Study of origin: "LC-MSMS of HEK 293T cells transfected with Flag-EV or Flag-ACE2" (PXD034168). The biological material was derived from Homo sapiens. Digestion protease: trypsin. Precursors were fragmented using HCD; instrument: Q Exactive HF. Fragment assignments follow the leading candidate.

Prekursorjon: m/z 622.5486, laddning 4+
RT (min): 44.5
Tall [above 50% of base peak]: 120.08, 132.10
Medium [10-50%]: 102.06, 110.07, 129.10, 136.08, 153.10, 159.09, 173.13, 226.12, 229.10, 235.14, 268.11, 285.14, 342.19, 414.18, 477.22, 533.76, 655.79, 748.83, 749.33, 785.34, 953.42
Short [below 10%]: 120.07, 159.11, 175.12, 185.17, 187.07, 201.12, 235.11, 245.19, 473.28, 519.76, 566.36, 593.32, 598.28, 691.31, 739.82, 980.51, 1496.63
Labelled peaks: 102.06 (imm(E)), 110.07 (imm(H)), 120.08 (imm(F)), 132.10 (y1), 187.07 (internal DA), 229.10 (internal PM), 245.19 (y2), 285.14 (b2), 342.19 (internal PMI), 414.18 (b3), 473.28 (y4), 477.22 (b8(2+)), 533.76 (b9(2+)), 598.28 (b10(2+)), 655.79 (b11(2+)), 691.31 (b12(2+)), 739.82 (b13-H2O(2+)), 748.83 (b13(2+)), 749.33 (b13(2+) 13C), 785.34 (b6), 953.42 (b8), 1496.63 (b13)
Suggested sequence: FHEFHSPALEDADFENKPMIL 0.99
Modified residues: none
Molecular formula: C114H163N27O34S
Precursor mass error: +3.1 ppm
Share of listed intensity explained: 66%
Cleavages seen: 12 of 20
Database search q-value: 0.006
Precursor neutral mass: 2486.165 Da
Cleavage: one end was not made by the enzyme